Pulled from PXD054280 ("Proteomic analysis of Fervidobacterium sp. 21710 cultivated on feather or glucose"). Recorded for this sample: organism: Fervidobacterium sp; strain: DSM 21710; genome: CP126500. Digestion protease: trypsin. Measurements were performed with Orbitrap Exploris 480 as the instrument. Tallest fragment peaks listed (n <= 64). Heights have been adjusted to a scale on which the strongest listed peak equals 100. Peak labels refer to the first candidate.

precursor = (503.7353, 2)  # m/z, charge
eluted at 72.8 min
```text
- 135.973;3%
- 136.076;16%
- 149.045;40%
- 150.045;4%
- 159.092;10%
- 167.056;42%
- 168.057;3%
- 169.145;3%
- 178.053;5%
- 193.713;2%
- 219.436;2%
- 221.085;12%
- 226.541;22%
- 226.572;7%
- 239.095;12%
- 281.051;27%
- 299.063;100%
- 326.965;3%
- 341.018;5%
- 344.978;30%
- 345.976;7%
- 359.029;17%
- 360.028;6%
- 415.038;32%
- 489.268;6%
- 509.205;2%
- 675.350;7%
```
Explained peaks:
y4: 489.268
y5 +W: 675.350
immonium Y: 136.076
immonium W: 159.092
Assignment: [-17.0265]-QGYWDNLK (0.90)
Modifications: cyclisation to pyroglutamate on the N-terminus; Theoretical neutral mass: 1005.4556 Da; Neutral mass: 1005.456 Da